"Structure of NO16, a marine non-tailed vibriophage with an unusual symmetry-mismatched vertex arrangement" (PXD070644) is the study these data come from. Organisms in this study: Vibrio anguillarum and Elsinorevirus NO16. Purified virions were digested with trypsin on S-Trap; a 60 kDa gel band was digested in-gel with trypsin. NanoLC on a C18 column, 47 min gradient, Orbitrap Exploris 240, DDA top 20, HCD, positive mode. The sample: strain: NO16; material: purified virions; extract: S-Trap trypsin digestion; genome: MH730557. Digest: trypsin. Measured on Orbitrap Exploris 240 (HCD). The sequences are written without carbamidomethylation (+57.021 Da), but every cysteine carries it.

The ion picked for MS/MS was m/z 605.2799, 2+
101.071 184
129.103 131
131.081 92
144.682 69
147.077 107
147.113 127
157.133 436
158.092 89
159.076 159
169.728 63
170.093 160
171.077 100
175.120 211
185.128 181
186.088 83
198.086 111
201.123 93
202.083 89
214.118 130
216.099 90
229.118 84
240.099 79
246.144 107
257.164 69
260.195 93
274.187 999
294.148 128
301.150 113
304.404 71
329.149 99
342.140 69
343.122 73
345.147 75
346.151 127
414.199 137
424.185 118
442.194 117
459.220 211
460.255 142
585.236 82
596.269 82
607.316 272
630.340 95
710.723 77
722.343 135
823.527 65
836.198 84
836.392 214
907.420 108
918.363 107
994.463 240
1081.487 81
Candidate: QSSANDFADVR, very strong
Theoretical neutral mass: 1208.5422 Da | Explained intensity: 49% | Peptide ends: one end was not made by the enzyme
Fragment ions: 101.071 [a1] | 131.081 [internal-SA-CO] | 158.092 [y1-NH3] | 159.076 [internal-SA] | 175.120 [y1] | 186.088 [internal-AN] | 198.086 [b2-H2O] | 216.099 [b2] | 257.164 [y2-NH3] | 274.187 [y2] | 460.255 [y4] | 585.236 [b6-H2O] | 596.269 [precursor-H2O++] | 607.316 [y5] | 722.343 [y6] | 836.392 [y7] | 907.420 [y8] | 918.363 [b9-H2O] | 994.463 [y9] | 1081.487 [y10]